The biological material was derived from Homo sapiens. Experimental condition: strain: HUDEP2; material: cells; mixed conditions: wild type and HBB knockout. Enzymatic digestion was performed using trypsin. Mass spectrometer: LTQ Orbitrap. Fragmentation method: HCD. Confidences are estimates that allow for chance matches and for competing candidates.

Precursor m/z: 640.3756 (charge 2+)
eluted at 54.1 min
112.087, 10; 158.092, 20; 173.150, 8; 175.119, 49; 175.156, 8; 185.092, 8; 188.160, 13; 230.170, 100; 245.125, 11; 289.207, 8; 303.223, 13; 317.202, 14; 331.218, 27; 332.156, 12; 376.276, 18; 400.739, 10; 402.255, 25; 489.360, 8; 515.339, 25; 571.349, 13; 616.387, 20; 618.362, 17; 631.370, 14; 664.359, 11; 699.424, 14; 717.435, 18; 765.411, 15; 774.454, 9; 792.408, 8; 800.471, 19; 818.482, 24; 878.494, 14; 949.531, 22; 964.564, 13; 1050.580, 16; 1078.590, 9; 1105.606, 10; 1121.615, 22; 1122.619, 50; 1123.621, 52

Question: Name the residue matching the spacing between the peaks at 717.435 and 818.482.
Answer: Spacing 101.047 -> threonine (T), residue mass 101.048.

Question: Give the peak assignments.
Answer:
- 175.119: y1
- 664.359: y6
- 765.411: y7
- 878.494: y8
- 949.531: y9
- 331.218: b1
- 402.255: b2
- 515.339: b3
- 616.387: b4
- 717.435: b5
- 818.482: b6
- 158.092: y1-NH3
- 245.125: y2-NH3
- 332.156: y3-NH3
- 699.424: b5-H2O
- 800.471: b6-H2O
- 303.223: a1
- 631.370: precursor-H2O++
- 112.087: immonium R-NH3
- 230.170: whole tag

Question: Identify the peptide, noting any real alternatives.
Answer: {"[TMT6plex]-TALTTTISSR": "very high, 99%"}

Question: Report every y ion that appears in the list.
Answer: y1, y6, y7, y8 and y9.

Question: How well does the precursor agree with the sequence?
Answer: Taking 640.3746 as the calculated m/z, the error equals +1.6 ppm.

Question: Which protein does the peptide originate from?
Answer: Methylthioribose-1-phosphate isomerase (MRI1, Q9BV20), residues 351 to 360.